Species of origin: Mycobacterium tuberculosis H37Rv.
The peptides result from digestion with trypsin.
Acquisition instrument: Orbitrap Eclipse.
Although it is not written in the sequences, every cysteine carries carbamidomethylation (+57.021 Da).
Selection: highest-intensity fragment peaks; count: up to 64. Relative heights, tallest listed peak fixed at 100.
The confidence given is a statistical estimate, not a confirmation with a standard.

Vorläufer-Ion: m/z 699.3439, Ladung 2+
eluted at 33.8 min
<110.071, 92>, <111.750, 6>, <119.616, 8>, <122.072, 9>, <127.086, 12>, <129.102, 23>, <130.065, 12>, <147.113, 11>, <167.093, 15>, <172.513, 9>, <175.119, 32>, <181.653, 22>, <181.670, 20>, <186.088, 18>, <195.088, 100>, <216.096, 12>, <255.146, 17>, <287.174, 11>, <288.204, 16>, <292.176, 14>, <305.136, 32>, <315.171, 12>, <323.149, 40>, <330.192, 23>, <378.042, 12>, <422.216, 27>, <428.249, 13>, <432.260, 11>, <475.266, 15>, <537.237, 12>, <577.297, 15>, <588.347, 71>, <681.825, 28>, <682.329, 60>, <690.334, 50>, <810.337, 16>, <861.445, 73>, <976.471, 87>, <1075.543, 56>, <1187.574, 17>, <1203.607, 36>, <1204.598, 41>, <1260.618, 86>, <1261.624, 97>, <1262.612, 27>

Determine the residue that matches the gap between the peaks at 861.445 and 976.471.
The two peaks differ by 115.026; this matches aspartate (D), residue mass 115.027.

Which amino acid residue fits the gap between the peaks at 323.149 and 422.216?
The step is 99.067; valine (V) has residue mass 99.068 and matches it.

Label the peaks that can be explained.
y1 +R 175.119; y4 +ATQ 475.266; y5 +L 588.347; y8 +SAD 861.445; y9 +D 976.471; y10 +V 1075.543; y11 +Q 1203.607; y12 +G 1260.618; b2 +HG 195.088; b3 +Q 323.149; b4 +V 422.216; b5 +D 537.237; b8 +SAD 810.337; b3-H2O 305.136; a2 167.093; precursor-H2O 2+ 690.334; internal-GQ 186.088; imm H 110.071; y12 M+1 1261.624

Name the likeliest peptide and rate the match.
1. HGQVDSADLATQR (prob. 0.99)

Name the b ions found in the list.
b2, b3, b4, b5 and b8.

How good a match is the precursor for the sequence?
The computed m/z is 699.3420; the error is therefore +2.7 ppm.

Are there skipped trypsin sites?
The peptide contains none.

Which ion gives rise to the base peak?
The signal at m/z 195.088 is annotated b2: the first 2 residues (HG), charge 1+.